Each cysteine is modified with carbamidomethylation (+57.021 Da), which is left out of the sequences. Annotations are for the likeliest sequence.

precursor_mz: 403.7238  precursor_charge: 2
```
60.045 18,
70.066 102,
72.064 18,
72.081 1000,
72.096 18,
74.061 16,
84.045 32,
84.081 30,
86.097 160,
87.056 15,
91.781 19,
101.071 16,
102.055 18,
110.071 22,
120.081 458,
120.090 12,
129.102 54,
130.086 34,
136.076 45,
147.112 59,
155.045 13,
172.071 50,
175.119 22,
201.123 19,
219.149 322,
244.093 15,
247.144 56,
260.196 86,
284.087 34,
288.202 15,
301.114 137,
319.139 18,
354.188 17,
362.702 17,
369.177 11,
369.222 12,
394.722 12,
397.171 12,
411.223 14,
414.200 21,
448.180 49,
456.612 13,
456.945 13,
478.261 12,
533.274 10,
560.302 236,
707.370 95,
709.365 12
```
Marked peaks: y1 (147.112) | y2 (260.196) | y5 (560.302) | y6 (707.370) | y6(2+) (354.188) | b2 (247.144) | y1-H2O (129.102) | y1-NH3 (130.086) | a2 (219.149) | precursor-H2O(2+) (394.722) | internal GN (172.071) | internal NE (244.093) | internal GNE (301.114) | internal FGN (319.139) | internal GNEI (414.200) | internal FGNE (448.180) | V immonium (72.081) | E-H2O immonium (84.045) | K-NH3 immonium (84.081) | L/I immonium (86.097) | N immonium (87.056) | E immonium (102.055) | F immonium (120.081)
Sequence: VFGNEIK (0.90)
Elemental formula: C37H59N9O11 | Monoisotopic mass: 805.4334 Da | Intensity explained: 85% | Bond coverage: 4 of 6 | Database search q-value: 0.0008 | Order not shown by the fragments: G3-E5

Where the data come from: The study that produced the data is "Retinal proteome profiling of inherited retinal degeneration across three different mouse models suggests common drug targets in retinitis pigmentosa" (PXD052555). The sample analysed here came from Mus musculus. Sample conditions: material: retina; genotype: Pde6b rd10 homozygous; health: retinitis pigmentosa model; time: postnatal day 38; setting: dark rearing to postnatal day 28, then cyclic light rearing for 9 days; sex: male. Digest: trypsin. Instrument: Q Exactive; fragmentation: HCD.